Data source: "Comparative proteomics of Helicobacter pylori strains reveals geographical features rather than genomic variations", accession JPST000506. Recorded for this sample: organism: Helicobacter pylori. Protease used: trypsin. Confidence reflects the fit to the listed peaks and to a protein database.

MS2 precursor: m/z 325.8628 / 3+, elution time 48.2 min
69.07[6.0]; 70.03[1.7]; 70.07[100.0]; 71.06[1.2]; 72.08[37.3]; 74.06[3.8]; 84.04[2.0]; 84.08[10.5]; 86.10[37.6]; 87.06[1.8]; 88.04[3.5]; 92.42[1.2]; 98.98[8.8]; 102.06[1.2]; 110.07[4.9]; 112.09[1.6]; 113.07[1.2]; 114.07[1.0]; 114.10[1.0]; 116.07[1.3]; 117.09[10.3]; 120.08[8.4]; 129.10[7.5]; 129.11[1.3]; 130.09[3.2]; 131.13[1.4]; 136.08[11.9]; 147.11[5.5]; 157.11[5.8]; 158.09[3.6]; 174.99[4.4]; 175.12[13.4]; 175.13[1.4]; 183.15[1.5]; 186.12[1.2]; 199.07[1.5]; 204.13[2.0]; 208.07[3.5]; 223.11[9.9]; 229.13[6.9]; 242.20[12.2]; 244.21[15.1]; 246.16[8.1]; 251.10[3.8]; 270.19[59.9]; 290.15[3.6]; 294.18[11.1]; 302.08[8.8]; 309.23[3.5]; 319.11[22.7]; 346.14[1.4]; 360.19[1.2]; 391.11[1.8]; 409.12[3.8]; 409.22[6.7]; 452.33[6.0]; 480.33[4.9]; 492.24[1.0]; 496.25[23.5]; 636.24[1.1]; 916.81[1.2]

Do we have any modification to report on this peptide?
No, none.

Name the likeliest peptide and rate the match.
RIPISYAR
ID confidence: 0.99
Runners-up: none

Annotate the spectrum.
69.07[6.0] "n/a"; 70.03[1.7] "n/a"; 70.07[100.0] "P immonium"; 71.06[1.2] "n/a"; 72.08[37.3] "n/a"; 74.06[3.8] "n/a"; 84.04[2.0] "n/a"; 84.08[10.5] "n/a"; 86.10[37.6] "L/I immonium"; 87.06[1.8] "n/a"; 88.04[3.5] "n/a"; 92.42[1.2] "n/a"; 98.98[8.8] "n/a"; 102.06[1.2] "n/a"; 110.07[4.9] "n/a"; 112.09[1.6] "R-NH3 immonium"; 113.07[1.2] "n/a"; 114.07[1.0] "n/a"; 114.10[1.0] "n/a"; 116.07[1.3] "n/a"; 117.09[10.3] "n/a"; 120.08[8.4] "n/a"; 129.10[7.5] "n/a"; 129.11[1.3] "a1"; 130.09[3.2] "n/a"; 131.13[1.4] "n/a"; 136.08[11.9] "Y immonium"; 147.11[5.5] "n/a"; 157.11[5.8] "y1-H2O"; 158.09[3.6] "y1-NH3"; 174.99[4.4] "n/a"; 175.12[13.4] "y1"; 175.13[1.4] "n/a"; 183.15[1.5] "n/a"; 186.12[1.2] "n/a"; 199.07[1.5] "n/a"; 204.13[2.0] "n/a"; 208.07[3.5] "n/a"; 223.11[9.9] "int SY-CO"; 229.13[6.9] "y2-NH3"; 242.20[12.2] "a2"; 244.21[15.1] "n/a"; 246.16[8.1] "y2"; 251.10[3.8] "int SY"; 270.19[59.9] "b2"; 290.15[3.6] "n/a"; 294.18[11.1] "n/a"; 302.08[8.8] "n/a"; 309.23[3.5] "n/a"; 319.11[22.7] "n/a"; 346.14[1.4] "n/a"; 360.19[1.2] "n/a"; 391.11[1.8] "n/a"; 409.12[3.8] "n/a"; 409.22[6.7] "y3"; 452.33[6.0] "a4"; 480.33[4.9] "b4"; 492.24[1.0] "n/a"; 496.25[23.5] "y4"; 636.24[1.1] "n/a"; 916.81[1.2] "n/a"